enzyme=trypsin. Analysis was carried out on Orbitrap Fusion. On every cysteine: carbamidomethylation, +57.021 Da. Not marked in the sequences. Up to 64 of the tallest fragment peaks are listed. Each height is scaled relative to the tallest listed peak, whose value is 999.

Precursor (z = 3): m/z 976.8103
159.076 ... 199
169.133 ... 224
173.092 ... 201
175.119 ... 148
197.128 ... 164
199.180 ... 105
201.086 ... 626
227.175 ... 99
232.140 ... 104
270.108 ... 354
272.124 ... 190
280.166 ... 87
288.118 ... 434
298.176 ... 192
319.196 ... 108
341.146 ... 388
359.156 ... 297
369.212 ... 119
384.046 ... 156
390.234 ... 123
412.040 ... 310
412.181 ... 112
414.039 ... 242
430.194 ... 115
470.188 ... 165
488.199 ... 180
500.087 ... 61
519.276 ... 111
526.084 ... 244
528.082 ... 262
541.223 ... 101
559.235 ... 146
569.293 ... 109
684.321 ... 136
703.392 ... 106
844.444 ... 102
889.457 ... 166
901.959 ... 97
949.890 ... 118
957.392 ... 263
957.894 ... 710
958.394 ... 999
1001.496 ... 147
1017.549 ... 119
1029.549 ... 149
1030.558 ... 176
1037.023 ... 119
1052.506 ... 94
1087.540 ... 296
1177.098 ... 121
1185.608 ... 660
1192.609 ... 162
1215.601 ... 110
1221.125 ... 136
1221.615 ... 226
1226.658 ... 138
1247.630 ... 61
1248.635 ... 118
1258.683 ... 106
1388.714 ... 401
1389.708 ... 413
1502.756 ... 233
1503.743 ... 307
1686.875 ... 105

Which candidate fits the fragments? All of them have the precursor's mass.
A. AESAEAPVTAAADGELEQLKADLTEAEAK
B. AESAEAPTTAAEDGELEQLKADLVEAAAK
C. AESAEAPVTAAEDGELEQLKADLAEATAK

C, which is AESAEAPVTAAEDGELEQLKADLAEATAK. Matched b and y fragment ions: 11 for A, 7 for B and 18 for C.

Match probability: 0.99
Assigned peaks:
a2: 173.092
b2: 201.086
b3-H2O: 270.108
internal-AEA: 272.124
internal-PVT-H2O: 280.166
b3: 288.118
internal-PVT: 298.176
y3: 319.196
b4-H2O: 341.146
b4: 359.156
internal-APVT: 369.212
y4: 390.234
b5-H2O: 470.188
b5: 488.199
y5: 519.276
b6-H2O: 541.223
b6: 559.235
internal-PVTAAE: 569.293
y7: 703.392
y9: 889.457
y19(2+): 1001.496
y10: 1017.549
y20(2+): 1037.023
y21(2+): 1087.540
y23-NH3(2+): 1177.098
y23(2+): 1185.608
y24(2+): 1221.125
y12: 1258.683
y16: 1686.875